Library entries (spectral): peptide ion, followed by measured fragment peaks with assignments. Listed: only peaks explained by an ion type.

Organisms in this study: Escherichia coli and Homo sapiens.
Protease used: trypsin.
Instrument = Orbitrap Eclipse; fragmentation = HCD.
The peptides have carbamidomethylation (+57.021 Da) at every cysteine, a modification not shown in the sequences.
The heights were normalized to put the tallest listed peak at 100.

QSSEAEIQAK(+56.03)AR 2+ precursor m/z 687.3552
101.07	12	a1
102.05	12	Imm-E
158.09	8	y1-NH3
175.12	77	y1
188.10	16	a2
198.09	28	b2-H2O
199.07	30	b2-NH3
201.09	15	EA internal
216.10	34	b2
217.08	20	SE internal
242.15	9	IQ internal
246.16	24	y2
285.12	11	b3-H2O
286.10	12	b3-NH3
288.12	20	SEA internal
414.16	15	b4-H2O
415.15	26	b4-NH3
430.28	26	y3
485.20	8	b5-H2O
486.18	19	b5-NH3
501.31	54	y4
612.35	9	y5-NH3
614.24	11	b6-H2O
615.23	14	b6-NH3
629.37	100	y5
678.35	94	precursor-H2O^2
742.46	84	y6
871.50	72	y7
942.54	69	y8
1071.58	21	y9
1158.61	54	y10
1245.64	14	y11
Probability correct: 0.90

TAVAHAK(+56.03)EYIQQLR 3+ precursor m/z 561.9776
110.07	39	Imm-H
136.08	69	Imm-Y
143.12	79	AV-CO internal
145.10	78	a2
155.08	27	b2-H2O
171.11	24	AV internal
173.09	43	b2
175.12	49	y1
209.10	21	AH internal
308.17	15	VAH internal
416.26	27	y3
527.29	15	y4-NH3
544.32	100	y4
551.29	16	b6
657.40	42	y5
671.37	34	y10^2
671.87	37	y10^2 isotope
706.89	23	y11^2
735.41	14	b7
756.42	58	y12^2
791.94	20	y13^2
820.47	30	y6
864.46	45	b8
949.51	28	y7
1027.52	22	b9
1133.63	28	y8
1204.67	40	y9
Probability correct: 0.90

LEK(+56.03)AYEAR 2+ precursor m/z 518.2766
84.04	18	Imm-E-H2O
86.10	92	Imm-L/I
102.05	13	Imm-E
112.09	10	Imm-R-NH3
136.08	14	Imm-Y
157.11	9	y1-H2O
158.09	13	y1-NH3
175.12	60	y1
215.14	52	a2
228.17	8	K(+56.03)A-CO internal
243.13	25	b2
246.16	39	y2
256.17	9	K(+56.03)A internal
296.16	15	EK(+56.03)-H2O internal
314.17	6	EK(+56.03) internal
375.20	16	y3
397.21	25	y6^2
409.24	6	b3-H2O
427.26	20	b3
538.26	51	y4
609.30	100	y5
776.40	9	y6-NH3
793.42	94	y6
922.46	27	y7
Probability correct: 0.90